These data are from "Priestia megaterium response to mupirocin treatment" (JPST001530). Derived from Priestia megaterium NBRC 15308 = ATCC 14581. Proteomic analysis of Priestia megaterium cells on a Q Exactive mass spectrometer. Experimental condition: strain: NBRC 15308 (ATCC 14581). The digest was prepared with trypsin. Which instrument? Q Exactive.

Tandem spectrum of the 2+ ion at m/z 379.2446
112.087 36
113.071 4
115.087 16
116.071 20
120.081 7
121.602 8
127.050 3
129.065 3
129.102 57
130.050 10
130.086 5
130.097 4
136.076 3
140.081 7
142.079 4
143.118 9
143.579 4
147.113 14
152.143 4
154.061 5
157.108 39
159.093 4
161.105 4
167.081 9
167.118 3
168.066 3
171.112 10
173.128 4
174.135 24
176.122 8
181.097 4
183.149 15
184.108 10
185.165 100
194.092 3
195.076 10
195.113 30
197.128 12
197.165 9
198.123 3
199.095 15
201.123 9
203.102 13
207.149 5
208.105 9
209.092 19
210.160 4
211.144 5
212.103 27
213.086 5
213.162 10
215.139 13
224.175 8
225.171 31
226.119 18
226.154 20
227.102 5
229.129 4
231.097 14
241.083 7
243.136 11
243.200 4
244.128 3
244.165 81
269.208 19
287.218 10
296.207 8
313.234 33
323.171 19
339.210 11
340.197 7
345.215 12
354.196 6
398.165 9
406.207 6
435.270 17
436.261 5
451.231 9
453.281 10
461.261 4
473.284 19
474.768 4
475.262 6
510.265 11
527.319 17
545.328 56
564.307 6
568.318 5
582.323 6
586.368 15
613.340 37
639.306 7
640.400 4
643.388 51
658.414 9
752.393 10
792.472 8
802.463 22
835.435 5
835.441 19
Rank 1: VISLTPK [95%]
Mods: none; Molecular formula: C35H64N8O10; Intensity explained: 28%; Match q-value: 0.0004; Organism: Priestia megaterium; Precursor neutral mass: 756.475 Da; Stretches of unproven order: S3-L4
Labelled peaks: 147.11 is y1 +K, 244.17 is y2 +P, 345.22 is y3 +T, 545.33 is y5 +SL, 658.41 is y6 +I, 213.16 is b2 +VI, 129.10 is y1-H2O, 130.09 is y1-NH3, 226.15 is y2-H2O, 527.32 is y5-H2O, 640.40 is y6-H2O, 185.17 is a2